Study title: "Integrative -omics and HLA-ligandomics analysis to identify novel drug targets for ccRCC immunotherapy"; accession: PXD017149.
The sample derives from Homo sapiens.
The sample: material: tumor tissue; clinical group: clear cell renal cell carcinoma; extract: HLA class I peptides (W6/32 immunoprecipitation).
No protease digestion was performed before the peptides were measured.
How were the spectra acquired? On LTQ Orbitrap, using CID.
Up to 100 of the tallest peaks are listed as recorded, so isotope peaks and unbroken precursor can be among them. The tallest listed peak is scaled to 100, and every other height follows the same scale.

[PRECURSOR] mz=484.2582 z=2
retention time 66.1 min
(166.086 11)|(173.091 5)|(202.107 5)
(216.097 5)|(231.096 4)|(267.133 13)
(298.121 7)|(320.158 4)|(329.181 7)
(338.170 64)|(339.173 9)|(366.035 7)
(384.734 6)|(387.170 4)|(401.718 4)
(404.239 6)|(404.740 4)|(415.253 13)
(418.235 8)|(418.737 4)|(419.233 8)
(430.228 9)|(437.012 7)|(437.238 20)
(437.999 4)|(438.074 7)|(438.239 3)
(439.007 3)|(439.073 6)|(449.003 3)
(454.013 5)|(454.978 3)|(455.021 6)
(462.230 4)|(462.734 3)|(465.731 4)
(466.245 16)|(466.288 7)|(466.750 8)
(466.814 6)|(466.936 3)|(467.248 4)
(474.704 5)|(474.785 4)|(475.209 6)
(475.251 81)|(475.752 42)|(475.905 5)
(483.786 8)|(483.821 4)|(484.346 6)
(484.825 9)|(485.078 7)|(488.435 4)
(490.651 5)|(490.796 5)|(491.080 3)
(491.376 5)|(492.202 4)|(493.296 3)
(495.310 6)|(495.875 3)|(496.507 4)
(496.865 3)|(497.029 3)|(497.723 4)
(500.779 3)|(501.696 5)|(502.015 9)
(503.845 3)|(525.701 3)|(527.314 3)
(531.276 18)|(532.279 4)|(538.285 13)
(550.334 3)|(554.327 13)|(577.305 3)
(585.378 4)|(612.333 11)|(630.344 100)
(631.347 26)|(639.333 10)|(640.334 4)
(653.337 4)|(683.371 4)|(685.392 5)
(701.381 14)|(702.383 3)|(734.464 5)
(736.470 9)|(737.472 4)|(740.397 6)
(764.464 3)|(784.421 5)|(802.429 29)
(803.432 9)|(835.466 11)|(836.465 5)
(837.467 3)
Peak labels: 630.34 b6, 475.25 precursor-H2O++, 338.17 y3, 475.75 precursor-H2O++ M+1, 802.43 b8, 631.35 b6 M+1, 437.24 y4, 531.28 b5, 701.38 b7, 415.25 int ITTV, 267.13 y2, 538.29 y5, 166.09 y1, 612.33 b6-H2O, 639.33 y6, 430.23 b4, 339.17 y3 M+1, 803.43 b8 M+1, 329.18 b3, 216.10 b2, 173.09 int AT, 784.42 b8-H2O, 683.37 b7-H2O, 532.28 b5 M+1, 640.33 y6 M+1, 320.16 y3-H2O, 702.38 b7 M+1, 438.24 y4 M+1
Candidate: SQITTVATF (high, 99%)
Calculated monoisotopic mass: 966.5022 Da
Organism: Homo sapiens
Precursor neutral mass: 966.502 Da
Order taken from the database: S1-Q2